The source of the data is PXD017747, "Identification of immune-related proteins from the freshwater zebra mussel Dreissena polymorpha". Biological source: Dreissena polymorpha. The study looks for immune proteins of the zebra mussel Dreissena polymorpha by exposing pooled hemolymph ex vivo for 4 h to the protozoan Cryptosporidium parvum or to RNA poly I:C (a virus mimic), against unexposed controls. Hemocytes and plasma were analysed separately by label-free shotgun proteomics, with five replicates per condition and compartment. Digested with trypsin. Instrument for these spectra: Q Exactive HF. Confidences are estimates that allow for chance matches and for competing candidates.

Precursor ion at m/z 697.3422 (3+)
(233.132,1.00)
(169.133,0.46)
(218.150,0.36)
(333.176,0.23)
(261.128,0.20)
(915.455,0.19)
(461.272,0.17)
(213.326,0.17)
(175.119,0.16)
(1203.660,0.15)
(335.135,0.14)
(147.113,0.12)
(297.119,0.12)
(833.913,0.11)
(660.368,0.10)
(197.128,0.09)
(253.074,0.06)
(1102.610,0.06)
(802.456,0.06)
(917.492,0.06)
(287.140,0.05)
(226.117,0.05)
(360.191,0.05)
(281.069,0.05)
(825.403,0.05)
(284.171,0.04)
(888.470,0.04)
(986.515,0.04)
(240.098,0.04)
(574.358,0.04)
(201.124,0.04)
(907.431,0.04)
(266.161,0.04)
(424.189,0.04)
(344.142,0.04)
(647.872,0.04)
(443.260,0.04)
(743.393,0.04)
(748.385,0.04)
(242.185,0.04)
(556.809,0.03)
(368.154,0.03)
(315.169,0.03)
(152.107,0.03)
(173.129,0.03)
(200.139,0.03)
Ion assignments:
147.113 y1
197.128 b2-CH4SO
200.139 y2-H2O
201.124 y2-NH3
218.150 y2
233.132 a2
242.185 int. IK
261.128 b2
315.169 y3-H2O
333.176 y3
335.135 int. YGN
344.142 int. DDL
360.191 b3-CH4SO
424.189 b3
443.260 y4-H2O
461.272 y4
574.358 y5
748.385 y13(2+)
825.403 y15-NH3(2+)
833.913 y15(2+)
915.455 y16(2+)
917.492 y8
1102.610 y10
1203.660 y11
Peptide: M(ox)IYGNYETGKDDLIKDAK
P(correct): 0.99
Other possibilities: nothing close
Elemental formula: C91H144N22O32S; Calculated mass: 2089.0038 Da; Precursor error: +0.5 ppm; Intensity explained: 66%; Bond coverage: 11 of 17; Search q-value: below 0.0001; Stretches of unproven order: M1-I2, G4-N5, Y6-E7, G9-K10, D11-L13